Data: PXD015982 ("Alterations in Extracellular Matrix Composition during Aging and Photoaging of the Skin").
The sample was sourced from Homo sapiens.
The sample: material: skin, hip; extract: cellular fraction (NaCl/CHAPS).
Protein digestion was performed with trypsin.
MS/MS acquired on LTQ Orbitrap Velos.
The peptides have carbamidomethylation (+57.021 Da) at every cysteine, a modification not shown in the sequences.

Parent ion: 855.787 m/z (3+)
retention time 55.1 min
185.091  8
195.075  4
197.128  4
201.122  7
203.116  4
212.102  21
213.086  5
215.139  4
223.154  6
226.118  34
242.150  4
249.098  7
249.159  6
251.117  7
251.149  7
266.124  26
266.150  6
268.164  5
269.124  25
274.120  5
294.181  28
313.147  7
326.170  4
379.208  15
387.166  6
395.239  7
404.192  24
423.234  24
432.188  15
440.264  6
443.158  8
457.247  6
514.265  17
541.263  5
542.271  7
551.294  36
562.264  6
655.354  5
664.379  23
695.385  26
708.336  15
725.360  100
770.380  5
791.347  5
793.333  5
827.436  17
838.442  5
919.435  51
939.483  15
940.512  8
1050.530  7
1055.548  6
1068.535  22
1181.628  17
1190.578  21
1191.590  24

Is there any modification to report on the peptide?
Modifications to report: none.

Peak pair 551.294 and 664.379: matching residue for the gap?
Here the gap is 113.085, a match for leucine or isoleucine (L/I) with its residue mass of 113.084.

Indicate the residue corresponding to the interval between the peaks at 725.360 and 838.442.
Subtraction gives 113.082, which matches the residue mass of leucine or isoleucine (L/I) (113.084).

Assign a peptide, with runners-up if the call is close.
TAIHQLYLDSNKIETIPNGYFK
Conf.: near certain, 98%

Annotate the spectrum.
197.128 TI-H2O internal, 203.116 b4-H2O²⁺, 212.102 PN internal, 215.139 TI internal, 223.154 IH-CO internal, 242.150 QL internal, 251.149 IH internal, 266.124 HQ internal, 268.164 b3-H2O, 269.124 PNG internal, 294.181 y2, 379.208 IHQ internal, 395.239 a4, 423.234 b4, 432.188 PNGY internal, 457.247 y3, 514.265 y4, 542.271 HQLY internal, 551.294 b5, 655.354 y11²⁺, 664.379 b6, 708.336 y6-NH3, 725.360 y6, 827.436 b7, 838.442 y7, 939.483 y8, 940.512 b8, 1050.530 y9-H2O, 1055.548 b9, 1068.535 y9, 1181.628 y10

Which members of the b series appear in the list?
b4, b5, b6, b7, b8 and b9.

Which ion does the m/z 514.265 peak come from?
The ion y4 accounts for m/z 514.265: the last 4 residues (GYFK), charge 1+.

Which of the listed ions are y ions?
y2, y3, y4, y6, y7, y8, y9, y10 and y11.

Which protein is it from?
Prolargin (PRELP, P51888), residues 242 to 263.